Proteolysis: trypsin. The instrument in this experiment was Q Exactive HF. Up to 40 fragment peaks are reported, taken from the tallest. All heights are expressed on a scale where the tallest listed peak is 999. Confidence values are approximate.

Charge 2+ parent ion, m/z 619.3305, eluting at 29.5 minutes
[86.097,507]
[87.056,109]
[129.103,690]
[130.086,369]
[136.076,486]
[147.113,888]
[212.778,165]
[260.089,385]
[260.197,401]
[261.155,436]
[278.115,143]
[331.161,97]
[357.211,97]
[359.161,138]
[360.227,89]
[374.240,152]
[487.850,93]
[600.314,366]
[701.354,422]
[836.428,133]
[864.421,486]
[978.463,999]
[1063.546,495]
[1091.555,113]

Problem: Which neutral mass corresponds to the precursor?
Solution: Multiplying (m/z − 1.00728) by 2 gives a neutral mass of 1236.646 Da.

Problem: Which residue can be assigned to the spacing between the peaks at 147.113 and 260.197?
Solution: The observed gap, 113.084, agrees with the residue mass of leucine or isoleucine (L/I), 113.084.

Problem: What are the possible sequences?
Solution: SRDAVATYNLK
Estimated probability: 99%
Also possible: -

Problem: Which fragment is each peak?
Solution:
m/z 86.097: imm(L/I)
m/z 87.056: imm(N)
m/z 129.103: y1-18
m/z 130.086: y1-17
m/z 136.076: imm(Y)
m/z 147.113: y1
m/z 260.197: y2
m/z 278.115: internal YN
m/z 357.211: y3-17
m/z 374.240: y3
m/z 600.314: b6
m/z 701.354: b7
m/z 836.428: a8
m/z 864.421: b8
m/z 978.463: b9
m/z 1063.546: a10
m/z 1091.555: b10

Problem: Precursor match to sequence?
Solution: Calculation gives m/z 619.3304, hence an error of +0.2 ppm.

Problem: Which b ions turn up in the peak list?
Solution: b6, b7, b8, b9 and b10.

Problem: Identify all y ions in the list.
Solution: y1, y2 and y3.